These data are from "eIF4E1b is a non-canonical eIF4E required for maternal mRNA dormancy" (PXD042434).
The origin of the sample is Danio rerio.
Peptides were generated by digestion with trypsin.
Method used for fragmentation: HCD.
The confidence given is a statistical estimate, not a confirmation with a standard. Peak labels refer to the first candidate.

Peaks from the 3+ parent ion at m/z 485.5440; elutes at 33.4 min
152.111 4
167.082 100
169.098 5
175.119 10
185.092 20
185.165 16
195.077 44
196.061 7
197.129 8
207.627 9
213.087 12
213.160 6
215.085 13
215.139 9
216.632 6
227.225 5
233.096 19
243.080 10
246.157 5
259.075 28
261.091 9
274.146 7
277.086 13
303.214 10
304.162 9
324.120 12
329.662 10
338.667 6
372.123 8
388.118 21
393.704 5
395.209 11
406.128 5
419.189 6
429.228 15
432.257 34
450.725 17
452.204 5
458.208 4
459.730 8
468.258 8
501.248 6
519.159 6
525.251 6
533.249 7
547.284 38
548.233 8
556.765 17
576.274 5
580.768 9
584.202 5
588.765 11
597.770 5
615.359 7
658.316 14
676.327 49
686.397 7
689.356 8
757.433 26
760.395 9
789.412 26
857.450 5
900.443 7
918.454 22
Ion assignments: 303.214 is y2 +RK; 152.111 is y2^2+; 432.257 is y3 +E; 216.632 is y3^2+; 547.284 is y4 +D; 274.146 is y4^2+; 676.327 is y5 +E; 338.667 is y5^2+; 789.412 is y6 +L; 395.209 is y6^2+; 918.454 is y7 +E; 459.730 is y7^2+; 525.251 is y8^2+ +M; 277.086 is b2 +EM(ox); 406.128 is b3 +E; 207.627 is y3-H2O^2+; 658.316 is y5-H2O; 329.662 is y5-H2O^2+; 900.443 is y7-H2O; 450.725 is y7-H2O^2+; 580.768 is y9-H2O^2+; 213.087 is b2-CH4SO; 259.075 is b2-H2O; 388.118 is b3-H2O; 519.159 is b4-H2O; 233.096 is internal EM-CO; 243.080 is internal EM-H2O; 261.091 is internal EM
Assignment: EM(ox)EMELEDERK
Probability: 0.90
Not ruled out: EMEM(ox)ELEDERK (0.05)
Positional isomers that this scan does not fully resolve.
Modified residues: oxidation on M2; Formula: C57H95N15O25S2; Matched intensity: 48%; Bond coverage: 8 of 10; Order not shown by the fragments: E1-M2, R10-K11